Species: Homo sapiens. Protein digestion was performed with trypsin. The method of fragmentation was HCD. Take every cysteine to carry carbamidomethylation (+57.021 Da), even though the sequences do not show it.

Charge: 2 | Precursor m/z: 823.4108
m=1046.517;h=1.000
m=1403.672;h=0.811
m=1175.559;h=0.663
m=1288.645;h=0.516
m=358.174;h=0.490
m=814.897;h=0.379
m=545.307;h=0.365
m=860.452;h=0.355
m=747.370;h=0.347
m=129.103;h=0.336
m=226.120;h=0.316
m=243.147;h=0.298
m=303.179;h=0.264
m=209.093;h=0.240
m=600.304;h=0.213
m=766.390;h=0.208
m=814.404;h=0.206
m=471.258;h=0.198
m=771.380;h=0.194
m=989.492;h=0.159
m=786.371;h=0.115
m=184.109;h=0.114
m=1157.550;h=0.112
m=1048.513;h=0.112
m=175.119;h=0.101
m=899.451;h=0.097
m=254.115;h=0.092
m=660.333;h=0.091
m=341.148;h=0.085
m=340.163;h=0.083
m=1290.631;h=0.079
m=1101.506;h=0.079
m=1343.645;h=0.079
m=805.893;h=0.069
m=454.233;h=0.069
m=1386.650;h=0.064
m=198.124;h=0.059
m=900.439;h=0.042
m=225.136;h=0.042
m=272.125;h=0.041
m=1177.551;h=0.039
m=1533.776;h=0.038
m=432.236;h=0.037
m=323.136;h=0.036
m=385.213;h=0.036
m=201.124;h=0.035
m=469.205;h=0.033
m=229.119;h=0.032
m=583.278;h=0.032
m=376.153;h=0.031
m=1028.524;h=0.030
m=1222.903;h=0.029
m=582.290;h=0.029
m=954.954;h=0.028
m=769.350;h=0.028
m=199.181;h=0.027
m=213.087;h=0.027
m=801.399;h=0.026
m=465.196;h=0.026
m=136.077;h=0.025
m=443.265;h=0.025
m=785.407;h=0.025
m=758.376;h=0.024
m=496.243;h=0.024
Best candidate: NKDLEGQ[+0.9840]LSDLEQR - 0.99
Mods: deamidation on Q7 | Molecular formula: C67H112N20O28 | Mass error: +7.0 ppm | Intensity explained: 81% | Protein: Homer protein homolog 1 (HOMER1, Q86YM7) | Neutral mass: 1644.807 Da | Residues the ladder does not order: L11-E12
Annotated peaks: 1046.517 y9 | 1403.672 y12 | 1175.559 y10 | 1288.645 y11 | 358.174 b3 | 814.897 parent-NH3++ | 545.307 y4 | 860.452 y7 | 747.370 y6 | 226.120 b2-NH3 | 243.147 b2 | 303.179 y2 | 600.304 b5 | 766.390 y13++ | 814.404 parent-H2O++ | 471.258 b4 | 989.492 y8 | 786.371 b7 | 1157.550 y10-H2O | 175.119 y1 | 899.451 b8 | 660.333 y5 | 341.148 b3-NH3 | 340.163 b3-H2O | 1101.506 b10 | 1343.645 b12 | 454.233 b4-NH3 | 1386.650 y12-NH3 | 225.136 b2-H2O | 201.124 int(LS) | 229.119 int(DL) | 583.278 b5-NH3 | 582.290 b5-H2O | 443.265 a4 | 758.376 a7